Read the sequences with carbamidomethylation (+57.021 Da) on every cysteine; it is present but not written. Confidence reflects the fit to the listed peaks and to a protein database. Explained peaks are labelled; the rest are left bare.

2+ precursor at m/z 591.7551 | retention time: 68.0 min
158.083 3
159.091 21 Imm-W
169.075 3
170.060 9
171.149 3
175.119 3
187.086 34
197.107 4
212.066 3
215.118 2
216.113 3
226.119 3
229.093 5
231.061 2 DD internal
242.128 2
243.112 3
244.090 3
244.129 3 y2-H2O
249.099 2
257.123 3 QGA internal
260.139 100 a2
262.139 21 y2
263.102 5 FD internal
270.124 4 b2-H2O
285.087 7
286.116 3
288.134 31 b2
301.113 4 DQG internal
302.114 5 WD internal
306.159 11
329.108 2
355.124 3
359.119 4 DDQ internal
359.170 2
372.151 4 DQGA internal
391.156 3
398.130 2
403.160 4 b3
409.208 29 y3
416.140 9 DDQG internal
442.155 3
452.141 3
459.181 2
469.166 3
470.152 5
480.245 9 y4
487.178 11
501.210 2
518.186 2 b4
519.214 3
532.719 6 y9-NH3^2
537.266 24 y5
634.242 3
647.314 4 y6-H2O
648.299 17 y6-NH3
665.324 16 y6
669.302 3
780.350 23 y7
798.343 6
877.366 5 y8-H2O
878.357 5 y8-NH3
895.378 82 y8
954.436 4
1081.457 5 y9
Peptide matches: {"TWDDQGAFDK": 0.99}
Chemical formula: C52H71N13O19
Calculated monoisotopic mass: 1181.4989 Da
Share of listed intensity explained: 73%
Protein match: Phosphoenolpyruvate carboxykinase (ATP) (pckA, Q5LVJ2)
Protein's organism: Ruegeria pomeroyi
Measured neutral mass: 1181.496 Da
Order not fixed by the main ion series: D9-K10

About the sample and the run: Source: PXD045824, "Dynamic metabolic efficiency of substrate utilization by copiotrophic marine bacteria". The study's record names Alteromonas macleodii and Ruegeria pomeroyi DSS-3. Sample details: strain: DSS-3; material: cells; medium: acetate. Proteolytic enzyme: trypsin. MS instrument: Orbitrap Fusion.